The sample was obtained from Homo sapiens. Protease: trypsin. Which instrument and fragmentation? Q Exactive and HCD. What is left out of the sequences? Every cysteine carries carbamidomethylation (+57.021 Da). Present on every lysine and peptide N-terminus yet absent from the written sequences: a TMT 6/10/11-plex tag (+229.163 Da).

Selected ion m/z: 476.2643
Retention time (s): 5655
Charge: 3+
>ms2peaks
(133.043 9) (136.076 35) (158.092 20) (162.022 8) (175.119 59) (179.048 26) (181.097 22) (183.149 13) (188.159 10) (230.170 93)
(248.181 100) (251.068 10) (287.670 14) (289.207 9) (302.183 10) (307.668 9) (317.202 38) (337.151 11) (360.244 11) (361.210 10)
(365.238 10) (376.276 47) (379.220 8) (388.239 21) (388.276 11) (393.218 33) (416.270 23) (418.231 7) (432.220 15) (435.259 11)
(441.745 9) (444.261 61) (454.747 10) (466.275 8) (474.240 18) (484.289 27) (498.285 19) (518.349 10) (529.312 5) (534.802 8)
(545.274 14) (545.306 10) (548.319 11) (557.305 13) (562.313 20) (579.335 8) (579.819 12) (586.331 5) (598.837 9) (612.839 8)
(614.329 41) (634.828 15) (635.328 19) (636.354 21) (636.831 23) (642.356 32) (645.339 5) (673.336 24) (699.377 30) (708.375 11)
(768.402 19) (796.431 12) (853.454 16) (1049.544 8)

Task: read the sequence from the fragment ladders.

The precursor ion (m/z 476.2643, charge 3+) has a neutral mass of 1425.771 Da.

Starting from water plus a proton (19.018), the y series reads from the C-terminus:
y1 175.119: +156.101 = R
y3 432.220: +257.101 = a gap that could be A + W, or C(+57.02) + P, or E + Q
y4 545.306: +113.086 = L/I
y5 642.356: +97.050 = P
y6 699.377: +57.021 = G
y7 796.431: +97.054 = P
y8 853.454: +57.023 = G
Going from the last y ion to the whole peptide (MH+): 573.32 = a gap that this step does not resolve

b ions in order from the N-terminus, measured from a proton (1.007):
b1 361.210: +360.203 = M with the terminal +229.16
b2 418.231: +57.021 = G

Given the precursor mass, the b ion at 418.231 and the y ion at 853.454 break bonds that are 156.10 apart: R

These singly charged ions give only part of the sequence: MGRGPGPL[gap 257.101]R. I and L are not distinguished.

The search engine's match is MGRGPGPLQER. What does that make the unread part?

Gap 257.101 -> QE (257.101)
Its calculated mass is 1425.771 Da, and the precursor gives 1425.771.

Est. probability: 0.99
Identified fragments:
y1: 175.119
y3: 432.220
y4: 545.306
y5: 642.356
y6: 699.377
y7: 796.431
y8: 853.454
b1: 361.210
b2: 418.231
b3^2+: 287.670
b6^2+: 393.218
b7^2+: 441.745
b8^2+: 498.285
b9^2+: 562.313
y1-NH3: 158.092
y10-NH3: 1049.544
b3-NH3: 557.305
b4-NH3: 614.329
b4-NH3^2+: 307.668
b6-NH3: 768.402
tag ion: 230.170